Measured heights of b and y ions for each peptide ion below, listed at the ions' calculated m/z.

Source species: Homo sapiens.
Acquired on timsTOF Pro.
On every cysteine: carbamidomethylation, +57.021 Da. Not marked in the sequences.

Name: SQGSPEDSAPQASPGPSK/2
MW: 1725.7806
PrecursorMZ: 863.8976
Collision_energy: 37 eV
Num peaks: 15
273.12 100 b3
360.15 71 b4
485.27 81 y5
572.30 54 y6
643.34 54 y7
701.27 43 b7
771.40 33 y8
788.31 62 b8
859.34 71 b9
868.45 52 y9
939.49 57 y10
1026.52 10 y11
1242.52 40 b13
1270.59 33 y13
1367.64 50 y14

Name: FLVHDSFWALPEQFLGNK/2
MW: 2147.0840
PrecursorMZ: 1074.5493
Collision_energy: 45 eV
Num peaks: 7
578.33 97 y5
612.31 48 b5
699.35 44 b6
846.41 100 b7
1032.49 40 b8
1045.57 93 y9
1216.61 68 b10

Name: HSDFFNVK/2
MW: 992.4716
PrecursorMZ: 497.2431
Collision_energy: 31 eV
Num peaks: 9
340.13 46 b3
360.22 69 y3
487.19 71 b4
634.26 100 b5
654.36 71 y5
748.30 42 b6
769.39 22 y6
847.37 54 b7
856.42 69 y7

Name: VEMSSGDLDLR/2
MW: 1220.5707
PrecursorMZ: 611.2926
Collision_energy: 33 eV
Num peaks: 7
403.23 100 y3
447.19 78 b4
631.34 40 y5
688.36 36 y6
775.39 8 y7
862.43 53 y8
993.47 95 y9

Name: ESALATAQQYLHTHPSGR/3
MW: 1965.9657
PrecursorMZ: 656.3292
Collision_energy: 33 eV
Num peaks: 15
416.23 33 y4
553.28 61 y5
644.33 69 b7
654.33 47 y6
657.33 70 b12(2+)
662.33 75 y11(2+)
697.85 74 y12(2+)
748.37 62 y13(2+)
783.89 100 y14(2+)
791.39 41 y7
840.43 39 y15(2+)
875.95 78 y16(2+)
904.47 64 y8
1067.54 35 y9
1195.60 56 y10

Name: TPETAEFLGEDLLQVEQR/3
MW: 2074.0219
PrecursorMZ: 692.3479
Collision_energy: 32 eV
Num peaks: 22
303.18 66 y2
386.72 78 y6(2+)
429.20 54 b4
432.22 57 y3
500.24 35 b5
531.29 59 y4
629.28 19 b6
659.35 99 y5
772.43 34 y6
776.35 100 b7
788.40 30 y13(2+)
874.45 29 y15(2+)
885.52 43 y7
889.43 96 b8
946.45 30 b9
1000.54 58 y8
1075.49 35 b10
1186.61 51 y10
1190.52 41 b11
1299.69 40 y11
1303.61 6 b12
1416.69 30 b13